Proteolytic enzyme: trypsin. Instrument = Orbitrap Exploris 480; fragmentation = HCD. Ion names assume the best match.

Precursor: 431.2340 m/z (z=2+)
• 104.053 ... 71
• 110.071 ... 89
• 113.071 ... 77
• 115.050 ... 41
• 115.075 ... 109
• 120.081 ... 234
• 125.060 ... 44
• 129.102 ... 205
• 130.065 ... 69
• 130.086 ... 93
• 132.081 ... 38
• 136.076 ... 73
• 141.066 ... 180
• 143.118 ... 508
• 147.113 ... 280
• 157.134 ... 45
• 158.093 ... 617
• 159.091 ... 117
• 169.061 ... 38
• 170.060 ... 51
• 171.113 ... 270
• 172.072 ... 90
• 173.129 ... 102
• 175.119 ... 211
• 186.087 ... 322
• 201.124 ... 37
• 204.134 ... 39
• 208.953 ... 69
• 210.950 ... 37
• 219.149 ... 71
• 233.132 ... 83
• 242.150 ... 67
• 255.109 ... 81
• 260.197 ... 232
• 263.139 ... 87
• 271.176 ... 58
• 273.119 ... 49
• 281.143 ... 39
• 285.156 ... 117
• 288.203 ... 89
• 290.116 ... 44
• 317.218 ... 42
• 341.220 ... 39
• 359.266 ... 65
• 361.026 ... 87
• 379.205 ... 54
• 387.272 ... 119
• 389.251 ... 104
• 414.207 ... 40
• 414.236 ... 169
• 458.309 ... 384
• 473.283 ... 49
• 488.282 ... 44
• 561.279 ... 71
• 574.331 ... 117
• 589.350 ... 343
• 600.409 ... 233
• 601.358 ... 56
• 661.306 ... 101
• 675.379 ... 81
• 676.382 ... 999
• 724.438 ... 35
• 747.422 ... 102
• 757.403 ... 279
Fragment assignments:
104.05	immonium M
158.09	a2
169.06	b2-NH3
175.12	y1
186.09	b2
255.11	b3-H2O
271.18	y2-NH3
273.12	b3
288.20	y2
290.12	internal ASM
387.27	y3
458.31	y4
589.35	y5
676.38	y6
747.42	y7
Leading candidate: NASMAVLR
Confidence in the match: confident
Theoretical neutral mass: 860.4538 Da
Precursor error: -0.4 ppm
Share of listed intensity explained: 40%
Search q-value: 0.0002